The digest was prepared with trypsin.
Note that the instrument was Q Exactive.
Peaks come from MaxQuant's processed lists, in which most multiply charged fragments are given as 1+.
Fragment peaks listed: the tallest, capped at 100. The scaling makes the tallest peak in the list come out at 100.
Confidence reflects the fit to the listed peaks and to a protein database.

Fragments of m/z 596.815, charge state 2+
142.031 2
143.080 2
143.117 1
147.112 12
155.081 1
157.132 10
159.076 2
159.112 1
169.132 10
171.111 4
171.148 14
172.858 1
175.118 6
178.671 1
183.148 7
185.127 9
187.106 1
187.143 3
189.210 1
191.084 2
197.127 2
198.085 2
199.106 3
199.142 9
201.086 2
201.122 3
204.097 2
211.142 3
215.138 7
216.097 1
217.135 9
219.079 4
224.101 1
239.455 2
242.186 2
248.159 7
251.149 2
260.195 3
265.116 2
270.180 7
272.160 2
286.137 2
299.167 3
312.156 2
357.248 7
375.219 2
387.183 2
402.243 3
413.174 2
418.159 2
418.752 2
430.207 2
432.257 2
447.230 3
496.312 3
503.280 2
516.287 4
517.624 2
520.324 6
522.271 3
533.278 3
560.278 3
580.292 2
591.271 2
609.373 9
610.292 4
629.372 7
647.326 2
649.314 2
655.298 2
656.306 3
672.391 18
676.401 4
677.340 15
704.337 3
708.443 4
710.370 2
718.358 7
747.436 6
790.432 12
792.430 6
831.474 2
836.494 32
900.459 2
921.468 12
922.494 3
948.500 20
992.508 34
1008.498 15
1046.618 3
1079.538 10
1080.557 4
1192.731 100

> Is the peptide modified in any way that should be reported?
Nope.

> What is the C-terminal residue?
Lysine (K)

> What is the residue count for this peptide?
It contains 11 residues.

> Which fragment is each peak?
y1 (147.112), a2 (157.132), b2 (185.127), y2-H2O (242.186), y2 (260.195), b3 (272.160), y3 (375.219), y4 (503.280), b5 (516.287), y6 (677.340), y7 (790.432), y8 (921.468), y9 (1008.498), y10 (1079.538)

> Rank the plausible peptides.
IASMLSSQDLK - very strong

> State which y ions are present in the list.
y1, y2, y3, y4, y6, y7, y8, y9 and y10.

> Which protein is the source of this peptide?
E3 ubiquitin-protein ligase TRIP12 (TRIP12, Q14669), residues 887 to 897.

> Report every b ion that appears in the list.
b2, b3 and b5.